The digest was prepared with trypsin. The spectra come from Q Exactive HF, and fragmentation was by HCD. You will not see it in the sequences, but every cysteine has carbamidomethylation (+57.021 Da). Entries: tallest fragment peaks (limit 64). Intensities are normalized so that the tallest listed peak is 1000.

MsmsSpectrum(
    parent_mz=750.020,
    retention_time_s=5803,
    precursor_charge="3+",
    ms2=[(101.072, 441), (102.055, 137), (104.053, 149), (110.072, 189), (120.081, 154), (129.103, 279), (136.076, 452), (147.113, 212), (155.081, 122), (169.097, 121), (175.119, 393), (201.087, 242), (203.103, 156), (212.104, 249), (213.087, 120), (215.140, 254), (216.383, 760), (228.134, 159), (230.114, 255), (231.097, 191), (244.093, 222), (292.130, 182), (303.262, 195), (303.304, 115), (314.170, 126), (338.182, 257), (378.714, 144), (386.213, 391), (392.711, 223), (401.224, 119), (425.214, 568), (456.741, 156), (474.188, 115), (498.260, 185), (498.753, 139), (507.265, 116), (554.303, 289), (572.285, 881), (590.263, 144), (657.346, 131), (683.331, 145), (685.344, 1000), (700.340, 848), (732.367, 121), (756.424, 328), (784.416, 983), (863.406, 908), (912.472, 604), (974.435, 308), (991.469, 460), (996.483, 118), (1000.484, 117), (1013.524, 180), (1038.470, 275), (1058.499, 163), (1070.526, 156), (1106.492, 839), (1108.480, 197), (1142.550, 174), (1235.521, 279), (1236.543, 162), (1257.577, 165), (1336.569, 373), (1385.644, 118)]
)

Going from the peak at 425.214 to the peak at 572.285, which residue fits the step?
The distance between the peaks is 147.071, which fits the residue mass of phenylalanine (F), 147.068.

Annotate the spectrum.
175.119 = y1, 338.182 = y2, 425.214 = y3, 572.285 = y4, 700.340 = y5, 863.406 = y6, 991.469 = y7, 1106.492 = y8, 1235.521 = y9, 1336.569 = y10, 230.114 = b2, 386.213 = b3, 554.303 = b5, 685.344 = b6, 784.416 = b7, 392.711 = b7++, 912.472 = b8, 456.741 = b8++, 1013.524 = b9, 507.265 = b9++, 1142.550 = b10, 1257.577 = b11, 1385.644 = b12, 974.435 = y7-NH3, 212.104 = b2-H2O, 213.087 = b2-NH3, 996.483 = b9-NH3, 498.260 = b9-H2O++, 498.753 = b9-NH3++, 657.346 = a6, 756.424 = a7, 169.097 = internal PA, 203.103 = internal TE-CO, 228.134 = internal VQ, 231.097 = internal TE, 244.093 = internal DQ, 292.130 = internal QY, 101.072 = imm. Q, 102.055 = imm. E, 104.053 = imm. M, 120.081 = imm. F, 136.076 = imm. Y

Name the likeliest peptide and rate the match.
TQRPAMVQTEDQYQFSYR
Estimated confidence: firm, 99%